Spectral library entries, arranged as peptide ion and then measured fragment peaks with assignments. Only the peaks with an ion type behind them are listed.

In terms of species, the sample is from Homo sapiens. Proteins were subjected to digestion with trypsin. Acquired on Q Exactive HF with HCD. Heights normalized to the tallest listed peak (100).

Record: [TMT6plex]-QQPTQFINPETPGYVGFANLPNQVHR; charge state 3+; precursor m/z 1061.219
(110.072) 12 "immonium H"
(120.081) 50 "immonium F"
(136.076) 22 "immonium Y"
(155.082) 31 "internal-PG"
(175.119) 28 "y1"
(181.097) 9 "internal-PT-H2O"
(199.108) 26 "internal-PT"
(212.103) 18 "internal-NP"
(227.103) 43 "internal-PE"
(228.134) 9 "internal-IN"
(230.170) 20 "tag ion"
(309.156) 8 "internal-QPT-H2O"
(310.140) 13 "internal-PET-H2O"
(312.178) 11 "y2"
(318.145) 38 "internal-PGY"
(327.166) 6 "internal-QPT"
(328.150) 22 "internal-PET"
(330.233) 8 "a1"
(340.161) 12 "internal-PNQ"
(341.145) 9 "internal-NPE"
(358.228) 43 "b1"
(389.218) 15 "internal-QFI"
(417.213) 7 "internal-PGYV"
(439.230) 8 "internal-NLPN"
(446.240) 6 "internal-FANL"
(458.292) 14 "a2"
(474.235) 7 "internal-PTQF"
(486.287) 100 "b2"
(666.377) 7 "b4-H2O"
(684.388) 21 "b4"
(733.372) 10 "y6-NH3"
(750.400) 63 "y6"
(784.451) 16 "a5"
(794.435) 7 "b5-H2O"
(812.446) 78 "b5"
(863.485) 13 "y7"
(931.521) 21 "a6"
(959.515) 62 "b6"
(977.529) 16 "y8"
(1044.603) 8 "a7"
(1048.565) 14 "y9"
(1072.599) 22 "b7"
(1186.641) 40 "b8"
(1195.631) 7 "y10"
(1196.635) 7 "y10 iso1"
(1252.654) 39 "y11"
(1351.721) 12 "y12"
(1668.863) 13 "y15"
(1669.864) 19 "y15 iso1"
Conf.: 99%

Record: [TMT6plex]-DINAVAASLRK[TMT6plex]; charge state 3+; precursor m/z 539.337
(173.129) 10 "internal-SL-CO"
(201.123) 9 "internal-SL"
(228.134) 6 "internal-IN"
(230.170) 100 "tag ion"
(299.171) 6 "internal-INA"
(345.197) 48 "b1"
(376.276) 48 "y1"
(430.286) 10 "a2"
(458.281) 20 "b2"
(515.351) 18 "y2-NH3"
(572.324) 59 "b3"
(579.862) 10 "y9++"
(615.367) 21 "a4"
(628.435) 11 "y3-NH3"
(636.404) 19 "y10++"
(643.361) 92 "b4"
(714.435) 6 "a5"
(715.466) 20 "y4-NH3"
(742.429) 28 "b5"
(786.504) 17 "y5-NH3"
(803.530) 7 "y5"
(813.467) 18 "b6"
(857.541) 24 "y6-NH3"
(874.567) 22 "y6"
(884.504) 8 "b7"
(956.610) 6 "y7-NH3"
(973.636) 10 "y7"
(1044.674) 7 "y8"
(1158.716) 9 "y9"
Conf.: 99%

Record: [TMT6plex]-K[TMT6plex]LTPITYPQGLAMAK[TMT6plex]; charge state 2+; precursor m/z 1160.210
(136.076) 5 "immonium Y"
(211.144) 3 "internal-PI"
(226.119) 10 "internal-PQ"
(230.170) 100 "tag ion"
(283.140) 8 "internal-PQG"
(376.276) 34 "y1"
(396.224) 6 "internal-PQGL"
(430.286) 6 "y2-NH3"
(447.313) 22 "y2"
(467.262) 4 "internal-PQGLA"
(559.434) 30 "a1"
(578.354) 23 "y3"
(587.428) 66 "b1"
(649.390) 22 "y4"
(672.518) 16 "a2"
(700.511) 29 "b2"
(750.962) 3 "b9++"
(762.471) 4 "y5"
(773.565) 13 "a3"
(783.549) 5 "b3-H2O"
(801.560) 35 "b3"
(819.499) 15 "y6"
(898.611) 4 "b4"
(983.703) 11 "a5"
(1011.697) 12 "b5"
(1044.606) 30 "y8"
(1084.750) 5 "a6"
(1094.735) 4 "b6-H2O"
(1112.744) 9 "b6"
(1207.672) 6 "y9"
(1247.813) 6 "a7"
(1275.809) 9 "b7"
(1308.715) 5 "y10"
(1518.851) 4 "y12"
Conf.: 99%

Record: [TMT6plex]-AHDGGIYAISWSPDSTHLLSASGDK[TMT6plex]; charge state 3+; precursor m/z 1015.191
(110.072) 89 "immonium H"
(136.076) 31 "immonium Y"
(159.092) 32 "immonium W"
(185.092) 7 "internal-SP"
(213.087) 15 "internal-PD"
(223.155) 18 "internal-HL-CO"
(230.170) 89 "tag ion"
(239.114) 9 "internal-TH"
(251.150) 20 "internal-HL"
(273.212) 13 "a1"
(274.119) 7 "internal-SW"
(282.108) 10 "internal-SPD-H2O"
(300.119) 16 "internal-SPD"
(301.207) 24 "b1"
(326.146) 9 "internal-STH"
(334.172) 30 "b5++"
(352.198) 8 "internal-THL"
(376.276) 100 "y1"
(390.714) 45 "b6++"
(410.271) 7 "a2"
(438.266) 17 "b2"
(472.246) 58 "b7++"
(491.303) 11 "y2"
(507.764) 57 "b8++"
(538.226) 15 "internal-PDSTH"
(548.325) 21 "y3"
(553.294) 66 "b3"
(598.817) 18 "b10-H2O++"
(607.822) 7 "b10++"
(610.315) 8 "b4"
(635.357) 49 "y4"
(651.310) 9 "internal-PDSTHL"
(667.336) 55 "b5"
(706.393) 39 "y5"
(752.426) 31 "a6"
(775.415) 9 "y6-H2O"
(780.420) 61 "b6"
(793.425) 93 "y6"
(906.510) 88 "y7"
(915.489) 11 "a7"
(943.484) 55 "b7"
(1019.594) 37 "y8"
(1099.608) 7 "a9"
(1127.605) 33 "b9"
(1156.653) 13 "y9"
(1196.628) 23 "b10-H2O"
(1214.638) 14 "b10"
(1382.708) 7 "b11-H2O"
(1469.739) 12 "b12-H2O"
(1487.750) 9 "b12"
(1556.811) 6 "y13"
Conf.: 99%